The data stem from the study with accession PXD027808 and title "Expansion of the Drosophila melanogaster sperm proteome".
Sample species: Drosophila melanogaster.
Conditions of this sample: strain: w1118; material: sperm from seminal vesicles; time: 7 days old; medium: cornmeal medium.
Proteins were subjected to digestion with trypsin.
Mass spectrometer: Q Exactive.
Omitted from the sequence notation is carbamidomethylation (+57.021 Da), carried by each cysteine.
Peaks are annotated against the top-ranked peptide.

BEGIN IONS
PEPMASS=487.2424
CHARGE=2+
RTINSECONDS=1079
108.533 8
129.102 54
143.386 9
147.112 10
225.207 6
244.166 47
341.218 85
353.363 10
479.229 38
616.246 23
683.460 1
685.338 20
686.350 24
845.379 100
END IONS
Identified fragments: y1 147.11, y2 244.17, y3 341.22, y7 845.38, y1-H2O 129.10, b5-NH3 616.25
Leading candidate: KCEQSPPK
Certainty: 99%
Modified residues: only the fixed ones | Molecular formula: C40H68N12O14S | Theoretical neutral mass: 972.4699 Da | Error: +0.4 ppm | Bond coverage: 4 of 7 | Neutral mass: 972.470 Da | Order not shown by the fragments: C2-S5